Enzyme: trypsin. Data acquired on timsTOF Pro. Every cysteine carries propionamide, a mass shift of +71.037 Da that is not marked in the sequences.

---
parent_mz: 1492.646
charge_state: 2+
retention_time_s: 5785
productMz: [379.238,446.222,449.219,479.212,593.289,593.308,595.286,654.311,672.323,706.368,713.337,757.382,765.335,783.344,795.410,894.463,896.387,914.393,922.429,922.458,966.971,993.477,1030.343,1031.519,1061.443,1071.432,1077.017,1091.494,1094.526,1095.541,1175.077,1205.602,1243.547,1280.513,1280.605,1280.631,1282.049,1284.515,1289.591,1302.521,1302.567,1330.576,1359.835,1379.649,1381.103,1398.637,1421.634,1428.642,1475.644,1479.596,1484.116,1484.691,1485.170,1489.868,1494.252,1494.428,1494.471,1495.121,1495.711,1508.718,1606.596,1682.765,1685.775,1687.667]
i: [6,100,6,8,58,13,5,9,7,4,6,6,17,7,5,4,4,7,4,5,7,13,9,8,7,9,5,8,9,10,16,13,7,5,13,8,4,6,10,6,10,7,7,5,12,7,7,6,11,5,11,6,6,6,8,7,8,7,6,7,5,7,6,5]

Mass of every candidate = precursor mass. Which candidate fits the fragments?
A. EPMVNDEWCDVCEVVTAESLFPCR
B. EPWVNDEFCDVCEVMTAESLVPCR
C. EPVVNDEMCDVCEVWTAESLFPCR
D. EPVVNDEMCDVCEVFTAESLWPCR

Option: C; peptide: EPVVNDEMCDVCEVWTAESLFPCR. Matched ions (b and y): 6 for A, 1 for B, 14 for C and 9 for D.

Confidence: 0.99
Explained peaks:
| m/z | ion |
|---|---|
| 446.222 | y3 |
| 593.289 | y4 |
| 654.311 | b6 |
| 706.368 | y5 |
| 765.335 | b7-H2O |
| 783.344 | b7 |
| 896.387 | b8-H2O |
| 914.393 | b8 |
| 922.458 | y7 |
| 993.477 | y8 |
| 1071.432 | b9-NH3 |
| 1094.526 | y9 |
| 1280.513 | y20 2+ |
| 1280.605 | y10 |
| 1284.515 | b11-H2O |
| 1302.521 | b11 |
| 1484.116 | precursor-NH3 2+ |
| 1508.718 | y12 |
| 1682.765 | y13 |
| 1687.667 | b14-NH3 |